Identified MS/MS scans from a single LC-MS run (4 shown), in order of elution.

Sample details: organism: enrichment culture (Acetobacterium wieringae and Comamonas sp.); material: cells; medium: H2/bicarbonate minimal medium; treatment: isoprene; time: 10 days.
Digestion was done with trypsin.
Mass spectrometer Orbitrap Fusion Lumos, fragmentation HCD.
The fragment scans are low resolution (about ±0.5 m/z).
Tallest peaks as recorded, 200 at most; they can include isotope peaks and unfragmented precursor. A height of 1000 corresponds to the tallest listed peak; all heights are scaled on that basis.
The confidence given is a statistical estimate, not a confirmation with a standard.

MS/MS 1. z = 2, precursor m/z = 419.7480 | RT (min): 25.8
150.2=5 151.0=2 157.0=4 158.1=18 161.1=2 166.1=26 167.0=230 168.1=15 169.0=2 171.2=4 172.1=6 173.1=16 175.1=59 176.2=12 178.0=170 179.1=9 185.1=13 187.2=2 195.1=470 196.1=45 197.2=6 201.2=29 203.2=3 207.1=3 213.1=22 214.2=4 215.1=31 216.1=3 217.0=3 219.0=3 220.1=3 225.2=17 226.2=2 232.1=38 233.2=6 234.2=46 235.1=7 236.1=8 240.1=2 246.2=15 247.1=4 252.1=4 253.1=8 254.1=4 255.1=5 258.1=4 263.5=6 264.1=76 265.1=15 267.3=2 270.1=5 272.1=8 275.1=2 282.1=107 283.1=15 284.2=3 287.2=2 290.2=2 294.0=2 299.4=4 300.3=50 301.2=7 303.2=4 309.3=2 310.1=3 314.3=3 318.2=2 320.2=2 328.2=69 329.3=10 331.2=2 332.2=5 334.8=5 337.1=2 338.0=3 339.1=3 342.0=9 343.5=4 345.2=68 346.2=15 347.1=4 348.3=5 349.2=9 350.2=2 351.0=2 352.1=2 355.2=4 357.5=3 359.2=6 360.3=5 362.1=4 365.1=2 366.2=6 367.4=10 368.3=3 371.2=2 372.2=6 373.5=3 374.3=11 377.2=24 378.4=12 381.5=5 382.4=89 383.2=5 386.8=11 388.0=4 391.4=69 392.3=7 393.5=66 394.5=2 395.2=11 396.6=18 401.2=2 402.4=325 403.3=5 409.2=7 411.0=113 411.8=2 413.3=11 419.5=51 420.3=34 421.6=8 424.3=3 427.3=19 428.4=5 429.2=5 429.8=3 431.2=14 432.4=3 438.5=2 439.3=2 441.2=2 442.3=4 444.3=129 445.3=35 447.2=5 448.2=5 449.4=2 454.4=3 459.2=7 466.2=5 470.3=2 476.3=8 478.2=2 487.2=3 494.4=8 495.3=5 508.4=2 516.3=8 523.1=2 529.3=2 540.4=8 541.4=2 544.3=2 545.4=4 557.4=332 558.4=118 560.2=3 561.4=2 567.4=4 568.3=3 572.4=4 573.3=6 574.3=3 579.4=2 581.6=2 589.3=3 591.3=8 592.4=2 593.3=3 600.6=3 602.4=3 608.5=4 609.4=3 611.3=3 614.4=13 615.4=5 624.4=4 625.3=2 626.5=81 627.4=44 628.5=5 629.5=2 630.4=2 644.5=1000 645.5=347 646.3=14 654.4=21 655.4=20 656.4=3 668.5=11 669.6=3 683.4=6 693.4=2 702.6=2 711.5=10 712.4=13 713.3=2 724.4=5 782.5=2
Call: GHSLVLGR
Confidence: 99%
Monoisotopic mass: 837.4821 Da
Error: -0.8 ppm
Bond coverage: 7 of 7
Residues whose order the peaks leave open: none
Interpreted peaks: 644.5 (y6), 195.1 (b2), 645.5 (y6 M+1), 557.4 (y5), 167.0 (a2), 178.0 (b2-NH3), 444.3 (y4), 558.4 (y5 M+1), 411.0 (parent-H2O++), 282.1 (b3), 382.4 (y7-H2O++), 626.5 (y6-H2O), 264.1 (b3-H2O), 328.2 (y3-NH3), 391.4 (y7++), 345.2 (y3), 175.1 (y1), 232.1 (y2), 445.3 (y4 M+1), 215.1 (y2-NH3), 377.2 (b4-H2O)

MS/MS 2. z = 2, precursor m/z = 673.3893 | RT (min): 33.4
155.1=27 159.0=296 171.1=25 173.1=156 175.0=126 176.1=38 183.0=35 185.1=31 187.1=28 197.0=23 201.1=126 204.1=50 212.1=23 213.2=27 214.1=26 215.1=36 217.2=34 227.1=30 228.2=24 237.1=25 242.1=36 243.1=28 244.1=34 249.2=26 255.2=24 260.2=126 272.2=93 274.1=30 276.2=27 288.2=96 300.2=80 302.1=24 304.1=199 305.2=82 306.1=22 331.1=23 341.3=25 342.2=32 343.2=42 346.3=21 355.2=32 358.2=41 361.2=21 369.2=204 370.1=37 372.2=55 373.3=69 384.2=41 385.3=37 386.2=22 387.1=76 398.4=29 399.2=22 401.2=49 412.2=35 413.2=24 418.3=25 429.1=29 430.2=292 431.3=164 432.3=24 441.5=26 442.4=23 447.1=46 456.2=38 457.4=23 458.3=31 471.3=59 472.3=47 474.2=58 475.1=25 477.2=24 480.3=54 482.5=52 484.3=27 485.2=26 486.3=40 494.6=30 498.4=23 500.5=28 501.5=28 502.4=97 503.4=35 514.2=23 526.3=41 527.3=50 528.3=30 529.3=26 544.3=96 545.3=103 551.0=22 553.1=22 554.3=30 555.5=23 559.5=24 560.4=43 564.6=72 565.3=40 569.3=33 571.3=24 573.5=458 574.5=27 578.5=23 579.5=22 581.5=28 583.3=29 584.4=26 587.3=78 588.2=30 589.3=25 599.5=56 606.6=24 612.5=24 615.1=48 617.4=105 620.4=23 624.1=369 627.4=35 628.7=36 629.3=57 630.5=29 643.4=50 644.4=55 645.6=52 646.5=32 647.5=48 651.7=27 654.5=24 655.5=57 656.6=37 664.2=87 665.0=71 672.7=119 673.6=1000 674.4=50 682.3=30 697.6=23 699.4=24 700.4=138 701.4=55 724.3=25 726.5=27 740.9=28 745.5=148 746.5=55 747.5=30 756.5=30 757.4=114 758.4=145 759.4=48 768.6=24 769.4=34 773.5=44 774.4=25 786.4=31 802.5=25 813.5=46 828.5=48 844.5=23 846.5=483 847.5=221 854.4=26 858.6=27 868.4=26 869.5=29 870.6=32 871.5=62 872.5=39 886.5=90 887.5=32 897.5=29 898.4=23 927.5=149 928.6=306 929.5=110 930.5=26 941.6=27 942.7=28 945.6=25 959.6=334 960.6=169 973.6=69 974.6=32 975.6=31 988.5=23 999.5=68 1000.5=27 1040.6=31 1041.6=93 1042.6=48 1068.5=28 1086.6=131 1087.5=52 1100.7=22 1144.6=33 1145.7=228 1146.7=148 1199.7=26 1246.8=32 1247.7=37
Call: VTWLTKDELIK
Confidence: 99%
Monoisotopic mass: 1344.7653 Da
Error: -0.9 ppm
Bond coverage: 10 of 10
Residues whose order the peaks leave open: none
Interpreted peaks: 846.5 (y7), 573.5 (y9++), 624.1 (y10++), 959.6 (y8), 159.0 (imm. W), 1145.7 (y9), 847.5 (y7 M+1), 369.2 (b3-H2O), 960.6 (y8 M+1), 173.1 (a2), 745.5 (y6), 1146.7 (y9 M+1), 1086.6 (b9), 260.2 (y2), 201.1 (b2), 617.4 (y5), 502.4 (y4), 387.1 (b3), 373.3 (y3), 973.6 (b8), 746.5 (y6 M+1), 480.3 (y8++), 1087.5 (b9 M+1), 828.5 (y7-H2O), 370.1 (b3-H2O M+1), 503.4 (y4 M+1), 974.6 (b8 M+1), 1246.8 (y10), 583.3 (b5-H2O), 484.3 (y4-H2O), 941.6 (y8-H2O), 1199.7 (b10), 844.5 (b7)

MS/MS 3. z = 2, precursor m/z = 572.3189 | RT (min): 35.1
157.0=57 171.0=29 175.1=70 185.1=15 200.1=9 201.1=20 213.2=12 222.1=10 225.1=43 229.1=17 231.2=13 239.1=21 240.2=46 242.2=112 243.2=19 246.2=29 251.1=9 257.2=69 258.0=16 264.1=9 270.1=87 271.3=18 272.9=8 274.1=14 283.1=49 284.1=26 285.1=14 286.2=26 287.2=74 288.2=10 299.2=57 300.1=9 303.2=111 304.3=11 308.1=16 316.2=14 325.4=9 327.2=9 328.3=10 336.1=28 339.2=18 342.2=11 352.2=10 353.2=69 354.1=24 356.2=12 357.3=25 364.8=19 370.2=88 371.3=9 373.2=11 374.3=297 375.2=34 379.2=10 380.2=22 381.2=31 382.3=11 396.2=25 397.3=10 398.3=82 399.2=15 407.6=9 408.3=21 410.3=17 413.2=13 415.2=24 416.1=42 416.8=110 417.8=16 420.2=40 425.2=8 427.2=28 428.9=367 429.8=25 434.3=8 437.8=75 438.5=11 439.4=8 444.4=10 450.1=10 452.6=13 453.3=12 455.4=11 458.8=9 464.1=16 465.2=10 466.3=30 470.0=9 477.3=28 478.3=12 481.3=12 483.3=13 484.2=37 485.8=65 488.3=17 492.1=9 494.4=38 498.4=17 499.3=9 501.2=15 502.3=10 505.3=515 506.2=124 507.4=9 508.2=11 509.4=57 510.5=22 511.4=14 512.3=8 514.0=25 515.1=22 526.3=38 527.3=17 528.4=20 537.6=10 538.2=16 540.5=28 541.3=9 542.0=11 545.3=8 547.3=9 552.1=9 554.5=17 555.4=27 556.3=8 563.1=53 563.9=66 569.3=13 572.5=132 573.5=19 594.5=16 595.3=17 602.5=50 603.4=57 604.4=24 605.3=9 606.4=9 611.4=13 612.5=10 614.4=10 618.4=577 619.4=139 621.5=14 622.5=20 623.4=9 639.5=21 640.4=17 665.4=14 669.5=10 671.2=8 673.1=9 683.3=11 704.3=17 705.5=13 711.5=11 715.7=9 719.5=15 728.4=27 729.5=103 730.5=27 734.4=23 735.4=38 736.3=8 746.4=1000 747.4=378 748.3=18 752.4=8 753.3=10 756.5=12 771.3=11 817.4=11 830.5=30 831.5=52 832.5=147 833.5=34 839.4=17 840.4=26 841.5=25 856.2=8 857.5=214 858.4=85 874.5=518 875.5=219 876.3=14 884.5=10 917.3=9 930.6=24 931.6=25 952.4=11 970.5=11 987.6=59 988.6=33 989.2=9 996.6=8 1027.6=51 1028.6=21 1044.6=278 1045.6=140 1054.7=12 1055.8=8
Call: VGLQQLMAGAR
Confidence: 99%
Monoisotopic mass: 1142.6230 Da
Error: +0.2 ppm
Bond coverage: 10 of 10
Residues whose order the peaks leave open: none
Interpreted peaks: 746.4 (y7), 618.4 (y6), 874.5 (y8), 505.3 (y5), 747.4 (y7 M+1), 374.3 (y4), 1044.6 (y10), 875.5 (y8 M+1), 857.5 (y8-NH3), 1045.6 (y10 M+1), 619.4 (y6 M+1), 506.2 (y5 M+1), 242.2 (a3), 303.2 (y3), 729.5 (y7-NH3), 370.2 (a4), 270.1 (b3), 858.4 (y8-NH3 M+1), 398.3 (b4), 175.1 (y1), 987.6 (y9), 157.0 (b2), 526.3 (b5), 375.2 (y4 M+1), 988.6 (y9 M+1), 381.2 (b4-NH3), 246.2 (y2), 730.5 (y7-NH3 M+1), 286.2 (y3-NH3), 841.5 (b8), 357.3 (y4-NH3), 380.2 (b4-H2O), 639.5 (b6), 527.3 (b5 M+1), 399.2 (b4 M+1), 382.3 (b4-NH3 M+1)

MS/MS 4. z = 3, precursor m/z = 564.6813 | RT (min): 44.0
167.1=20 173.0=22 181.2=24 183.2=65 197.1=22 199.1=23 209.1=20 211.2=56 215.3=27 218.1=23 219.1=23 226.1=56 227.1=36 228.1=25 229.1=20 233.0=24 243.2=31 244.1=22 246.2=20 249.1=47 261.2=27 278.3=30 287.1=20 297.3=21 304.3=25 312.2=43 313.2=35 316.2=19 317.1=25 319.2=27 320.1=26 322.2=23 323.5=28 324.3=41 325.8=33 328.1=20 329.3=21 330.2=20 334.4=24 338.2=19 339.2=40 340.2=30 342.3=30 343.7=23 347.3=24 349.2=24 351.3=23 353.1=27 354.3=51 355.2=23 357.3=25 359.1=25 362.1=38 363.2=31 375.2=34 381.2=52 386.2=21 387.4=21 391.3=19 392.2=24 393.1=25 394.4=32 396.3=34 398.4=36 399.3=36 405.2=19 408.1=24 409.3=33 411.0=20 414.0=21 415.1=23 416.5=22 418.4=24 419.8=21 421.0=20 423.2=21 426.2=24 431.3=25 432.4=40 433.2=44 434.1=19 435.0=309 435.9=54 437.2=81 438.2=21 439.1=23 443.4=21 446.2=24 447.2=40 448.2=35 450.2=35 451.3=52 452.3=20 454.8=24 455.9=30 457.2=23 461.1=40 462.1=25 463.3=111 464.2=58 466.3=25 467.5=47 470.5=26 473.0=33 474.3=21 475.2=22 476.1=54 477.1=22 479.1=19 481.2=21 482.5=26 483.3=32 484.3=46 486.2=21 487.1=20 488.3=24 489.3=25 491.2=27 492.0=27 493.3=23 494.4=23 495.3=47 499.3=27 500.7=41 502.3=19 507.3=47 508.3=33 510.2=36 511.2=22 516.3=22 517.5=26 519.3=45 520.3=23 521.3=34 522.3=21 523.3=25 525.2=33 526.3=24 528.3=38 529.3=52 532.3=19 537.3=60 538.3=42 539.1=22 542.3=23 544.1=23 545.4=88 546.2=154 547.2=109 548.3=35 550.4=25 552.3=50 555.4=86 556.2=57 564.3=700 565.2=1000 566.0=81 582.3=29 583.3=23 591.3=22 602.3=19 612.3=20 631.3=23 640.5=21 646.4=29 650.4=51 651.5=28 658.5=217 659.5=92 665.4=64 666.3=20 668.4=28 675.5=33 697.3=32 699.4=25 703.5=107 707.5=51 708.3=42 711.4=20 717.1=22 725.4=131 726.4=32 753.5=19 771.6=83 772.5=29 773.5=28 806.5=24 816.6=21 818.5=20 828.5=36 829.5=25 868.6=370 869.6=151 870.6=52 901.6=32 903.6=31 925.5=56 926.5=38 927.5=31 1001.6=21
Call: ELSPQLGVPIILLTAK
Confidence: 99%
Monoisotopic mass: 1691.0233 Da
Error: -0.7 ppm
Bond coverage: 10 of 15
Residues whose order the peaks leave open: E1-L2, S3-Q5, T14-K16
Interpreted peaks: 868.6 (y8), 435.0 (y8++), 658.5 (y6), 869.6 (y8 M+1), 725.4 (b7), 659.5 (y6 M+1), 545.4 (y5), 555.4 (b5), 771.6 (y7), 537.3 (b5-H2O), 650.4 (b6-H2O), 484.3 (y9++), 312.2 (b3-H2O), 432.4 (y4), 409.3 (b4-H2O), 726.4 (b7 M+1), 243.2 (b2), 903.6 (b9-H2O), 772.5 (y7 M+1), 651.5 (b6-H2O M+1), 668.4 (b6), 319.2 (y3)